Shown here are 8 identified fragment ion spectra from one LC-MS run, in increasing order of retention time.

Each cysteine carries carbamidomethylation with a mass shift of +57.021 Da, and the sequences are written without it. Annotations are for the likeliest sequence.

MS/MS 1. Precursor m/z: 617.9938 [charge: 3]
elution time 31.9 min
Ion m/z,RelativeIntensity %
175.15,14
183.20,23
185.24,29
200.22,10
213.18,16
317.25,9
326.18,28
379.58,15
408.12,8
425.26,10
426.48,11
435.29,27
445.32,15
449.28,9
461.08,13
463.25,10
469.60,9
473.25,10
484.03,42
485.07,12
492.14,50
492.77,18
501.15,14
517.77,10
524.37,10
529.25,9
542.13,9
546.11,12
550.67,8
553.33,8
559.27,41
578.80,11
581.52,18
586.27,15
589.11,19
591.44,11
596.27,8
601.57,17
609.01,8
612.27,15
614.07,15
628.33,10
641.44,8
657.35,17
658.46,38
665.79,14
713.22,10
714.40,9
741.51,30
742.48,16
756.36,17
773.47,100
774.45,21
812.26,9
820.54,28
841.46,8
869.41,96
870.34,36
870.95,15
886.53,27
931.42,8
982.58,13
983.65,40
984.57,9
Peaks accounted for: y1 175.15, y3 317.25, y4 445.32, y5 559.27, y6 658.46, y7 773.47, y8 886.53, y9 983.65, y9(2+) 492.14, y14(2+) 820.54, b2 213.18, b6 741.51, b7 869.41, b8(2+) 484.03, a2 185.24, b6+i 742.48, y7+i 774.45, b7+i 870.34, y9+i 984.57
Putative peptide: IVNREEQPLDVNQAAR (99%)
Elemental formula: C77H130N26O27
Precursor error: -0.2 ppm
Matched intensity: 54%
Residues the ladder does not order: I1-V2, N3-E6

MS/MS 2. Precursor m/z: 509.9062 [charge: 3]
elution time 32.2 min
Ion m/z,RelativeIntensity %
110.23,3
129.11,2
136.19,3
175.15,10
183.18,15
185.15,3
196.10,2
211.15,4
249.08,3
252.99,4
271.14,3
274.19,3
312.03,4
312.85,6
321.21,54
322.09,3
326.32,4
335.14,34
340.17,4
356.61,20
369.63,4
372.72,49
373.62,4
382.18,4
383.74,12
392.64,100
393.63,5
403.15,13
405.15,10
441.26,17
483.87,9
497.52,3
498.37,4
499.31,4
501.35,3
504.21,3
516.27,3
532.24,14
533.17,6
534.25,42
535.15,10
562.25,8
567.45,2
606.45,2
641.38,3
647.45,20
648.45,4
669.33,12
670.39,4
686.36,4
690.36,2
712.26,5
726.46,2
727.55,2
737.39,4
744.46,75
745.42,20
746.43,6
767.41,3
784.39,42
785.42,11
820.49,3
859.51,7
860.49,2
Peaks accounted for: y1 175.15, y2 274.19, y3 405.15, y4 534.25, y5 647.45, y6 744.46, y6(2+) 372.72, y7 859.51, b3 403.15, b4 532.24, b5 669.33, b5(2+) 335.14, b6 784.39, b6(2+) 392.64, b7(2+) 441.26, b9(2+) 562.25, y4-H2O 516.27, y6-H2O 726.46, b2-NH3 271.14, b6-H2O(2+) 383.74, immonium H 110.23, b4+i 533.17, y4+i 535.15, y5+i 648.45, b5+i 670.39, y6+i 745.42, b6+i 785.42, y7+i 860.49
Putative peptide: MRDEHDPIEMVR (99%)
Elemental formula: C62H102N20O21S2
Precursor error: -0.1 ppm
Matched intensity: 72%
Protein: Pyruvate dehydrogenase E1 component subunit alpha (pdhA, A0AAX3W968)
Residues the ladder does not order: M1-D3

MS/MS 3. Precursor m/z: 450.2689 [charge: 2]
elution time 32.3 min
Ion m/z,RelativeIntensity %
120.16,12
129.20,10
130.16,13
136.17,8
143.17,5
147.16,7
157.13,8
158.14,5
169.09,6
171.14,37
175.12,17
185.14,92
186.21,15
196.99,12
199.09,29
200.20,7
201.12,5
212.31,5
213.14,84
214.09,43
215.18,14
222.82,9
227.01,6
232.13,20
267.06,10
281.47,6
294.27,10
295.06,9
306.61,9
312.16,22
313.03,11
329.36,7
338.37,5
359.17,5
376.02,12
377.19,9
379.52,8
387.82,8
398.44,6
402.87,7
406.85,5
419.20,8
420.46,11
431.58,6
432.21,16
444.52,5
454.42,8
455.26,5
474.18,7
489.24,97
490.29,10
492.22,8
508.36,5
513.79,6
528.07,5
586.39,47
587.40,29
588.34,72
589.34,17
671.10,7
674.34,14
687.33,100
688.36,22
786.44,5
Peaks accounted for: y1 175.12, y2 232.13, y4 432.21, y5 489.24, y6 588.34, y7 687.33, y8 786.44, b2 213.14, b3 312.16, y1-H2O 157.13, b3-H2O 294.27, a2 185.14, y5+i 490.29, y6+i 589.34, y7+i 688.36
Putative peptide: LVVVGAEGR (99%)
Elemental formula: C39H70N12O12
Precursor error: -0.4 ppm
Matched intensity: 53%
Protein: 4-hydroxy-tetrahydrodipicolinate reductase (dapB, A0A1S1P516)
Residues the ladder does not order: A6-E7

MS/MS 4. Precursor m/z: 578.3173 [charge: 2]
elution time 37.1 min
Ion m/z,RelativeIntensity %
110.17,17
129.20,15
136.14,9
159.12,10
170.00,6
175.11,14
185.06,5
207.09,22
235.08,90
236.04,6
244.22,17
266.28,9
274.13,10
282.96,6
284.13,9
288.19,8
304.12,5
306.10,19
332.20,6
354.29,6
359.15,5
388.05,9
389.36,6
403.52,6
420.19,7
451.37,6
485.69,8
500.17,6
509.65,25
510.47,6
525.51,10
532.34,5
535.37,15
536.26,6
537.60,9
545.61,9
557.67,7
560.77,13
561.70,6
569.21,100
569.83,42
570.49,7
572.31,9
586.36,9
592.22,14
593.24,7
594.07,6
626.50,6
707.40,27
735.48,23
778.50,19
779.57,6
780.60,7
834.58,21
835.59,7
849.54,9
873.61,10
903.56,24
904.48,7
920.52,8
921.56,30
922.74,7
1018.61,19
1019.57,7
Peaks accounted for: y1 175.11, y2 288.19, y5 572.31, y6 735.48, y7 834.58, y8 921.56, y9 1018.61, b2 235.08, y8-H2O 903.56, b3-H2O 304.12, a2 207.09, parent-H2O(2+) 569.21, immonium Y 136.14, y7+i 835.59, y8+i 922.74, y9+i 1019.57
Putative peptide: HPSVYGNLLR (99%)
Elemental formula: C52H82N16O14
Precursor error: +0.4 ppm
Matched intensity: 45%
Protein: Phosphoenolpyruvate carboxykinase (ATP) (pckA, A9W382)
Residues the ladder does not order: G6-L8

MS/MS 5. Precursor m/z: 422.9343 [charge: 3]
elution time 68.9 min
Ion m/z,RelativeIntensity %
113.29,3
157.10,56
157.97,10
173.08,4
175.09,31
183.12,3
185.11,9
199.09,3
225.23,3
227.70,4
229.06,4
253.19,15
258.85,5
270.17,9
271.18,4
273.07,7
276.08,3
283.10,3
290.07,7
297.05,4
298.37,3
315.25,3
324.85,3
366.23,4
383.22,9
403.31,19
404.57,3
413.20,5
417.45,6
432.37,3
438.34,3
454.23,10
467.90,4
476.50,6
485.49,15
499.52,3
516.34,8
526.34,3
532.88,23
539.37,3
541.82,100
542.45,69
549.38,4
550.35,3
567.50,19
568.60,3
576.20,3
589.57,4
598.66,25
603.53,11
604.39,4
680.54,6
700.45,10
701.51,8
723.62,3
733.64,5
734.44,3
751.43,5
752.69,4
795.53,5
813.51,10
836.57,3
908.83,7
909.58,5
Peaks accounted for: y1 175.09, y2 290.07, y3 403.31, y4 516.34, y5 603.53, y6 700.45, y7 813.51, y8(2+) 485.49, y9(2+) 541.82, y10(2+) 598.66, b2 185.11, b3 298.37, b4 454.23, b5 567.50, b7 751.43, y9-H2O(2+) 532.88, a3 270.17, a2 or y1-H2O 157.10, b5+i 568.60, y5+i 604.39
Putative peptide: ALIRLPSLLDR (99%)
Elemental formula: C57H103N17O15
Precursor error: -0.7 ppm
Matched intensity: 59%
Protein: Polyphosphate kinase (ppk, A0A1S1P539)
Residues the ladder does not order: none

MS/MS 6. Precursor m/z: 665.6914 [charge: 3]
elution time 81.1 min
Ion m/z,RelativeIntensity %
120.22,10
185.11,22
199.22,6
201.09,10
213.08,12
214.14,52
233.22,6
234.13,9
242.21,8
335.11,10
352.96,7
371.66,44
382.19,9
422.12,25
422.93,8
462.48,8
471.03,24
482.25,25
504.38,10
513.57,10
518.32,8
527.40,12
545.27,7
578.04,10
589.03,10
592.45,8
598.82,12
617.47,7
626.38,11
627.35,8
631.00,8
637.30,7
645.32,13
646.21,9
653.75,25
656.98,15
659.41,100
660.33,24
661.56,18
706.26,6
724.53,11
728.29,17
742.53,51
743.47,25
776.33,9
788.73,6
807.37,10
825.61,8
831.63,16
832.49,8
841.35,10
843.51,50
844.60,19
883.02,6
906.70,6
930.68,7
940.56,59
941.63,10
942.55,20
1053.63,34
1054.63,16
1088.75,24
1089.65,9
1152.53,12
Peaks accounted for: y2 234.13, y3 335.11, y4 482.25, y5 645.32, y6 742.53, y6(2+) 371.66, y7 843.51, y8 942.55, b2 213.08, b7 724.53, b9 940.56, b9(2+) 471.03, b10 1053.63, b10(2+) 527.40, y16-H2O(2+) 883.02, b10-H2O(2+) 518.32, parent-H2O(3+) 659.41, immonium F 120.22, y6+i 743.47, y7+i 844.60, b9+i 941.63, b10+i 1054.63
Putative peptide: VLVAHGFTDLVTPYFTSK (99%)
Elemental formula: C95H143N21O26
Precursor error: +0.5 ppm
Matched intensity: 53%
Residues the ladder does not order: V1-L2, V3-F7, T8-D9, S17-K18

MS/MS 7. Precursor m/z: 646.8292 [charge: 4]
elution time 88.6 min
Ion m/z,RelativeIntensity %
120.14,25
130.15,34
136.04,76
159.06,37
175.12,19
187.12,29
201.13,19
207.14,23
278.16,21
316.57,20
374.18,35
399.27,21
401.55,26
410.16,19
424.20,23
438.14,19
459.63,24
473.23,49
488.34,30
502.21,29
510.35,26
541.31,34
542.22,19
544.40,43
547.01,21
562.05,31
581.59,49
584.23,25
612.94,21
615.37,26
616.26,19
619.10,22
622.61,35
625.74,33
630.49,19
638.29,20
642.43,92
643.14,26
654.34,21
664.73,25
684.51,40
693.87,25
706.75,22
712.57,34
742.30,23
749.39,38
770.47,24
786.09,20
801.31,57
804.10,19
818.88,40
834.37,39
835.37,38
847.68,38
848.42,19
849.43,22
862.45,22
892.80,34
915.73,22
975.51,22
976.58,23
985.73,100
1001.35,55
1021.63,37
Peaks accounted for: y3 374.18, y4 473.23, y5 544.40, y6 615.37, y8 801.31, y8(2+) 401.55, y11(2+) 562.05, y14(2+) 712.57, y16(2+) 834.37, b6 684.51, b7 847.68, b7(2+) 424.20, b9 975.51, b9(2+) 488.34, b10(2+) 581.59, b16(2+) 892.80, b18-H2O(2+) 976.58, y1 or a2 175.12, y10 or b18(2+) 985.73, parent-H2O(4+) 642.43, immonium Y 136.04, immonium W 159.06
Putative peptide: AMRPIDYAGWMAVHALGEAAVQAR (99%)
Elemental formula: C114H178N34O31S2
Precursor error: +1.5 ppm
Matched intensity: 46%
Residues the ladder does not order: A1-D6, M11-V13, H14-L16, G17-E18, Q22-R24

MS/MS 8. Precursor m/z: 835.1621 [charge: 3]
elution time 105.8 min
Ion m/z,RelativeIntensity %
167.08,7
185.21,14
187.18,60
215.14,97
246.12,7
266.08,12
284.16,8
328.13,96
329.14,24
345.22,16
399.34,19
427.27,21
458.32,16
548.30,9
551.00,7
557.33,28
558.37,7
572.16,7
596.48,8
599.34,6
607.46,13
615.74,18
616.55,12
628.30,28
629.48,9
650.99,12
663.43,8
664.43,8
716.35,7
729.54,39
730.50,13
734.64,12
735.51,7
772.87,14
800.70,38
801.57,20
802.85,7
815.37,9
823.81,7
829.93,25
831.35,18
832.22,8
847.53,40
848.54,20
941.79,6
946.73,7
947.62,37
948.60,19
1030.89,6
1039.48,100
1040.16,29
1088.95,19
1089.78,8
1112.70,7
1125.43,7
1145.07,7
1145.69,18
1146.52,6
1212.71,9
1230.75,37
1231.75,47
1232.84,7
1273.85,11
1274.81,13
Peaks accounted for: y2 246.12, y3 345.22, y4 458.32, y5 557.33, y6 628.30, y8 800.70, y9 947.62, y12 1230.75, y12(2+) 615.74, y20(2+) 1039.48, y21(2+) 1088.95, y22(2+) 1145.07, b2 215.14, b3 328.13, b4 427.27, b12 1273.85, y12-H2O 1212.71, y13-H2O(2+) 663.43, a2 187.18, a4 399.34, y7 or b14(2+) 729.54, y5+i 558.37, y6+i 629.48, y8+i 801.57, y9+i 948.60
Putative peptide: TLLVPVTLHDALPSVFATAVLVAR (99%)
Elemental formula: C117H195N29O31
Precursor error: +2.8 ppm
Matched intensity: 61%
Protein: Universal stress protein (BK022_10360, A0A1S1P5Z4)
Residues the ladder does not order: T1-L2, P5-L12, P13-V15, A17-T18, A23-R24

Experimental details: The biological material was derived from Methylorubrum extorquens PA1. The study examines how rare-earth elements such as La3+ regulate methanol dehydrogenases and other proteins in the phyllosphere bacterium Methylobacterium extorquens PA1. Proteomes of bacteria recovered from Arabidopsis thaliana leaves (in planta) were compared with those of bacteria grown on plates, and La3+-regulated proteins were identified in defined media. Conditions of this sample: strain: PA1; material: bacterial cells; setting: in planta (Arabidopsis thaliana phyllosphere). The digest was prepared with trypsin. Fragmentation was carried out by HCD, with Orbitrap Fusion as the instrument. Fragments were measured at unit resolution, so match them within 0.5 m/z.